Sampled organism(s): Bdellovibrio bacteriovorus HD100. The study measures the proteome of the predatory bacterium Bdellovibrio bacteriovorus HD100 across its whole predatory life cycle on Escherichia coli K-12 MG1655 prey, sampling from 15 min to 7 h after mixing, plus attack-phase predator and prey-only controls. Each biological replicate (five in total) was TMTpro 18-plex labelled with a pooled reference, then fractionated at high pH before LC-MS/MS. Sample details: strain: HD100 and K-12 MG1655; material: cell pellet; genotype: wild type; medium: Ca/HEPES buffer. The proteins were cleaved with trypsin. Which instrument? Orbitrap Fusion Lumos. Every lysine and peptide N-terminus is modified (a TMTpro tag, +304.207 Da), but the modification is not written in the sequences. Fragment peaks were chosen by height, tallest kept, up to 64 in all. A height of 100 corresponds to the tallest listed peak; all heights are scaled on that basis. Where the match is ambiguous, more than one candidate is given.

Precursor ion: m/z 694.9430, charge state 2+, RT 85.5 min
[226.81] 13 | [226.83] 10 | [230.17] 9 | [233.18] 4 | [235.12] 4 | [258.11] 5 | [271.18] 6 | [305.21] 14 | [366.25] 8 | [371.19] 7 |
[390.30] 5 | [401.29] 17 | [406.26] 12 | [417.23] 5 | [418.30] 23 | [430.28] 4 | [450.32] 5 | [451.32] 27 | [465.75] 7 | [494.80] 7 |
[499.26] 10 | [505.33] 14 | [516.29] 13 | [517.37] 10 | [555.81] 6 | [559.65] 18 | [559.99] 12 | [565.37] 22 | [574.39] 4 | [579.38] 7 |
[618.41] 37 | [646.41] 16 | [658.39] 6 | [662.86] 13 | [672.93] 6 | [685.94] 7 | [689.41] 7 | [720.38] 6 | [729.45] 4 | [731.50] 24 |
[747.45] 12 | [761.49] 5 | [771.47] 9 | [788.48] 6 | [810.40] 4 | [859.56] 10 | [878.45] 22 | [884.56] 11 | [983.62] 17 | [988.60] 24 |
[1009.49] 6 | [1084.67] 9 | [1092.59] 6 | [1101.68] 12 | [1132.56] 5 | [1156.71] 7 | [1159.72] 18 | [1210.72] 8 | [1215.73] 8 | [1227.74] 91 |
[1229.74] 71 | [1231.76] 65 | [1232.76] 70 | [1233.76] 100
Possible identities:
1. TVLIQELIR [high, 99%]
PTMs: only the fixed ones; Elemental formula: C57[13C]7H114N14[15N]2O17; Calculated mass: 1387.8723 Da; Backbone bonds with an ion: 7 of 8; Precursor neutral mass: 1387.871 Da; Order taken from the database: I8-R9
Annotated peaks: 401.29 is y3 | 658.39 is y5 | 771.47 is y6 | 884.56 is y7 | 983.62 is y8 | 406.26 is b1 | 505.33 is b2 | 618.41 is b3 | 731.50 is b4 | 859.56 is b5 | 988.60 is b6 | 1101.68 is b7 | 271.18 is y2-NH3 | 685.94 is parent-H2O²⁺ | 371.19 is int. IQE | 305.21 is tag ion